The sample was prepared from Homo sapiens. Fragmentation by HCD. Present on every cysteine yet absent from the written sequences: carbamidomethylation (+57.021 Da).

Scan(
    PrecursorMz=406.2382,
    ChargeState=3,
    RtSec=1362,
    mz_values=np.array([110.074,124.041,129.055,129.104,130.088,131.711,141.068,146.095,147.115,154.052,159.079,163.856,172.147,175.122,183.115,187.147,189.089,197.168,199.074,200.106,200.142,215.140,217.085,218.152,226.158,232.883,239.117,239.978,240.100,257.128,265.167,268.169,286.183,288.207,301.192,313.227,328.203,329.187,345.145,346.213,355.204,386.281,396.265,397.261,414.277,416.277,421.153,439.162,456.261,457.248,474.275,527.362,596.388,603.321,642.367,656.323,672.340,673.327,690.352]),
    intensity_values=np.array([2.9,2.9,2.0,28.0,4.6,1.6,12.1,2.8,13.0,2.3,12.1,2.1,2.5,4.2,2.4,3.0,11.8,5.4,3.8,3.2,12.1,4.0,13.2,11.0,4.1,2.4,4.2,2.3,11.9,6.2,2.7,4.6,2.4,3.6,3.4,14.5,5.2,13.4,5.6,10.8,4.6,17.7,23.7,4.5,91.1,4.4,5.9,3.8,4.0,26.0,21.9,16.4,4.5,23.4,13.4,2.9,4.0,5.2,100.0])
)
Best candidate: KATIISEQQAK - near certain
PTMs: none
Mass error: +8.6 ppm
Neutral mass: 1215.693 Da
Order not fixed by the main ion series: K1-A2
Ion assignments:
147.115  y1
218.152  y2
346.213  y3
474.275  y4
603.321  y5
690.352  y6
200.142  b2
301.192  b3
414.277  b4
527.362  b5
129.104  y1-H2O
130.088  y1-NH3
328.203  y3-H2O
329.187  y3-NH3
456.261  y4-H2O
457.248  y4-NH3
672.340  y6-H2O
673.327  y6-NH3
183.115  b2-NH3
396.265  b4-H2O
596.388  b6-H2O
172.147  a2
386.281  a4
187.147  int(TI-CO)
189.089  int(SE-CO)
199.074  int(SE-H2O)
200.106  int(QA)
215.140  int(TI)
217.085  int(SE)
257.128  int(QQ)
268.169  int(ATI-H2O)
286.183  int(ATI)
345.145  int(SEQ)